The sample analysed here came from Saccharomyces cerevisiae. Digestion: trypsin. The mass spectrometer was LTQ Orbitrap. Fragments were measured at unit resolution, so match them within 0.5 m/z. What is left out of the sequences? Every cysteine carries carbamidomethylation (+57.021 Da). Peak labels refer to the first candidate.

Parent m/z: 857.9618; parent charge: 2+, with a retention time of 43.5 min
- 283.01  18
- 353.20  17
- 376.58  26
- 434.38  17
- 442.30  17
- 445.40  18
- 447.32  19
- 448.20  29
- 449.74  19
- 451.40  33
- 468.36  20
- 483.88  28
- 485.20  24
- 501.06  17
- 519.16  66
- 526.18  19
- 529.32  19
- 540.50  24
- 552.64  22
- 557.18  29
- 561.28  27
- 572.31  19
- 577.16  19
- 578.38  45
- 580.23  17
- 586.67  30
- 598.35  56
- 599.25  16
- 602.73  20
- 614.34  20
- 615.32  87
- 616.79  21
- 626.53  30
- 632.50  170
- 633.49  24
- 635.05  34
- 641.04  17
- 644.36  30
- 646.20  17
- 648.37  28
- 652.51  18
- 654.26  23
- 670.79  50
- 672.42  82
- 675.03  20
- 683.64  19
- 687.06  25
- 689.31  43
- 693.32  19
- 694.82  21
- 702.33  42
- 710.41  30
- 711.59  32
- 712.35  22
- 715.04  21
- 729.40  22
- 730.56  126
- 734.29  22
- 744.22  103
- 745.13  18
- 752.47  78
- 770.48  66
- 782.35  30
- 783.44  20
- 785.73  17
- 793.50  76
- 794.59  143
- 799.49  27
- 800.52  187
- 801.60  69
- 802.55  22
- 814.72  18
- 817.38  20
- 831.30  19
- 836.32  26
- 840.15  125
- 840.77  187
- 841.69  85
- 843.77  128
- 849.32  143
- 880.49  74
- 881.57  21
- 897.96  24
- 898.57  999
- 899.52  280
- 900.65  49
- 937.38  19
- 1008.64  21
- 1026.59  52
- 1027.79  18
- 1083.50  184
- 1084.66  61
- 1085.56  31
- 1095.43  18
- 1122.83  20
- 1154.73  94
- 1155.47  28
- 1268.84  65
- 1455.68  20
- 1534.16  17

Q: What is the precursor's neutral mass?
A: It comes to 1713.909 Da, via (m/z − 1.00728) × 2.

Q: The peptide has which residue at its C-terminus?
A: K = lysine.

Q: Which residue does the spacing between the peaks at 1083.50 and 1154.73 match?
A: The observed gap, 71.23, agrees with the residue mass of alanine (A), 71.04.

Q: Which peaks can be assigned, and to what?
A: 448.20 = y4 | 898.57 = y9 | 1026.59 = y10 +K | 1083.50 = y11 +G | 1154.73 = y12 +A | 1268.84 = y13 +N | 744.22 = y15++ +FA | 561.28 = b5 | 632.50 = b6 +A | 689.31 = b7 +G | 817.38 = b8 +K | 1455.68 = b15 | 880.49 = y9-H2O | 1008.64 = y10-H2O | 614.34 = b6-H2O | 615.32 = b6-NH3 | 672.42 = b7-NH3 | 799.49 = b8-H2O | 800.52 = b8-NH3 or y16++ | 849.32 = prec-H2O++ | 633.49 = b6 M+1 | 899.52 = y9 M+1 | 1027.79 = y10 M+1 | 1084.66 = y11 M+1

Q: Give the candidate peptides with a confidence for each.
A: DIFANAGKPPNAASTIK (near certain)

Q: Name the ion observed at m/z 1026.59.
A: Ion: y10. m/z: 1026.59. Corresponds to the last 10 residues (KPPNAASTIK), charge 1+.

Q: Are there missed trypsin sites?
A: There are none.

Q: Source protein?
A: Topoisomerase 1-associated factor 2 (TOF2, Q02208), residues 606 to 622.

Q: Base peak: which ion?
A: The ion y9 accounts for m/z 898.57: the last 9 residues (PPNAASTIK), charge 1+.